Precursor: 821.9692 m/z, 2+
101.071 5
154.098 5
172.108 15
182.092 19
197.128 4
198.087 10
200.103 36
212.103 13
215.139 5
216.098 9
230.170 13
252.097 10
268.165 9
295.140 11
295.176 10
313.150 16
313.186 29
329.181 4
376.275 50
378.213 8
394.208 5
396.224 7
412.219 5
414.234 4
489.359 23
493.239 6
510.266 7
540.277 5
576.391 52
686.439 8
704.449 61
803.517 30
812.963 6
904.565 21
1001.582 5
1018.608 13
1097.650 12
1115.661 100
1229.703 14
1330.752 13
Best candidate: QAITNPNTVQSIK[TMT6plex] (prob. 99%)
Chemical formula: C68[13C]4H124N19[15N]O23
Mass error: -0.9 ppm
Backbone bonds with an ion: 11 of 12
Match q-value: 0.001
Species: Staphylococcus aureus
Precursor neutral mass: 1641.924 Da
Assigned peaks:
ion	m/z
y1	376.275
y2	489.359
y3	576.391
y4	704.449
y5	803.517
y6	904.565
y7	1018.608
y8	1115.661
y9	1229.703
y10	1330.752
b2	200.103
b3	313.186
b4	414.234
y4-18	686.439
y7-17	1001.582
y8-18	1097.650
b2-18	182.092
b3-18	295.176
b4-18	396.224
b5-18	510.266
a1	101.071
a2	172.108
precursor-18^2	812.963
int(IT-18)	197.128
int(TN-18)	198.087
int(NP)	212.103
int(IT)	215.139
int(TN)	216.098
int(TNP-18)	295.140
int(TNP)	313.150
int(ITN)	329.181
int(PNTV)	412.219
int(PNTVQ)	540.277
intact tag	230.170

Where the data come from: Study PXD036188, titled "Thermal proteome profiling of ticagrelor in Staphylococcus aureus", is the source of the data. The specimen is from Staphylococcus aureus. Recorded for this sample: tmt mix: ticagrelor doses and temperatures (2D thermal proteome profiling). The protease used was trypsin. Spectra from Q Exactive.